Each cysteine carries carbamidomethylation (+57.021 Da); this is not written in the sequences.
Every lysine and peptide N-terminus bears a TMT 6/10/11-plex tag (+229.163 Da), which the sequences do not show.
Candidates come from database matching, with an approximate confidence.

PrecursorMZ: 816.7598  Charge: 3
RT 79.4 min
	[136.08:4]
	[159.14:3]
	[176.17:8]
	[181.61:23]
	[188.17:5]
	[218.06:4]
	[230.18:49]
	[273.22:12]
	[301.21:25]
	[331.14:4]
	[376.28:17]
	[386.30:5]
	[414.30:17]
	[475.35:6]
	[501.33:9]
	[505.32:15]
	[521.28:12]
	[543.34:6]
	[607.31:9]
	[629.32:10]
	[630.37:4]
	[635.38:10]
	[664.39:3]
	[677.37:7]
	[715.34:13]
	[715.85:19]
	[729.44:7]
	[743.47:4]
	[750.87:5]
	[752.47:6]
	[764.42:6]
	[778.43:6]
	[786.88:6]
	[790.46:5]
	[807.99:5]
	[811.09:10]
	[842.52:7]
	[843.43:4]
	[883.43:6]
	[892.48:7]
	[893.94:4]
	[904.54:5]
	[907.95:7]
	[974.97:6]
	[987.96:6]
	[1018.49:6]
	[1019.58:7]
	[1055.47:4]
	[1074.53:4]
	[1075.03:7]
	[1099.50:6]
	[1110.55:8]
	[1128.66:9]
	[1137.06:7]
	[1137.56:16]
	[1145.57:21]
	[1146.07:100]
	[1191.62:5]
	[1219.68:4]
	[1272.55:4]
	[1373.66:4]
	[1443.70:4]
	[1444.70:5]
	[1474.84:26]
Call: ALSYNNIADTDAALECVK, carrying a sodium ion in place of a proton (+21.982 Da) at an undetermined site [probable]
Taxon: Escherichia coli; Neutral mass: 2447.258 Da
Peak labels:
136.08: imm. Y
273.22: a1
301.21: b1
376.28: y1
386.30: a2
414.30: b2
475.35: y2
501.33: b3
629.32: y9^2
635.38: y3
664.39: b4
764.42: y4
778.43: b5
811.09: parent-NH3^3
892.48: b6
1019.58: y7
1074.53: y17^2
1075.03: y17^2+i
1191.62: b9
1443.70: y11
1444.70: y11+i

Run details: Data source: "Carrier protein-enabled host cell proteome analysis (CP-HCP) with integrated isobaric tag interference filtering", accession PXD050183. Sample: Escherichia coli. Sample details: strain: DH5-alpha; material: cell lysate digest; medium: LB broth. Protein cleavage by trypsin. Spectra were acquired by HCD fragmentation; the instrument was Orbitrap Fusion.